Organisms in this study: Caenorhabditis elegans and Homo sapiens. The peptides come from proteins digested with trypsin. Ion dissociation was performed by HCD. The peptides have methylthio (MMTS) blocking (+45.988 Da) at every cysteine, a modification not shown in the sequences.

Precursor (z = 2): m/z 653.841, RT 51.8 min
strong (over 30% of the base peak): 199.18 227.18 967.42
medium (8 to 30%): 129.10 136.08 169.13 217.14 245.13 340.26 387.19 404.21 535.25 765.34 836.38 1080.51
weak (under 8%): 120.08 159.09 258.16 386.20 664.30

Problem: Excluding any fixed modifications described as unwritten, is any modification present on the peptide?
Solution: No reportable modification.

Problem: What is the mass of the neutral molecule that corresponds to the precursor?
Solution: M = (m/z − 1.00728) × 2 = 1305.667 Da.

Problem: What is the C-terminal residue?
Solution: K = lysine.

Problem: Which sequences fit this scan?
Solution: IIIMATEMQEK, almost certain

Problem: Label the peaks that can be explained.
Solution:
129.10: y1-H2O
199.18: a2
217.14: internal-IM-CO
227.18: b2
245.13: internal-IM
340.26: b3
386.20: y3-H2O
387.19: y3-NH3
404.21: y3
535.25: y4
664.30: y5
765.34: y6
836.38: y7
967.42: y8
1080.51: y9